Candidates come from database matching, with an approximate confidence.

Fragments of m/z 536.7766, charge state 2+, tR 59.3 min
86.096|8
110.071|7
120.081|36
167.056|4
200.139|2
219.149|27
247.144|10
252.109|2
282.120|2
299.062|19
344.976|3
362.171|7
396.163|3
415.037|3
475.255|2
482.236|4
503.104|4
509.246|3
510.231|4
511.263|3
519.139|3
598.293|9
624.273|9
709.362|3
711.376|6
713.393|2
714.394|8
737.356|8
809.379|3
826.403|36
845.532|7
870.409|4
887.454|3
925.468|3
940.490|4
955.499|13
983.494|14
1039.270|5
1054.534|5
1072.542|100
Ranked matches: {"FVDLSGHNLA": "99%"}
PTMs: none
Elemental formula: C48H73N13O15
Monoisotopic mass: 1071.5349 Da
Share of listed intensity explained: 74%
Bond coverage: 7 of 9
Source protein: Calsyntenin-1 (CLSTN1, O94985)
Location: 839-848
Precursor neutral mass: 1071.539 Da
Marked peaks: y5 at 511.263, y6 at 598.293, y7 at 711.376, y8 at 826.403, y9 at 925.468, b2 at 247.144, b3 at 362.171, b4 at 475.255, b8 at 870.409, b9 at 983.494, y8-NH3 at 809.379, a2 at 219.149, a9 at 955.499, parent at 1072.542, HN internal at 252.109, SGH internal at 282.120, SGHN internal at 396.163, imm L/I at 86.096, imm H at 110.071, imm F at 120.081

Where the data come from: Sample organism: Homo sapiens. No enzymatic digestion preceded the measurement of these peptides. The instrument was Orbitrap Fusion.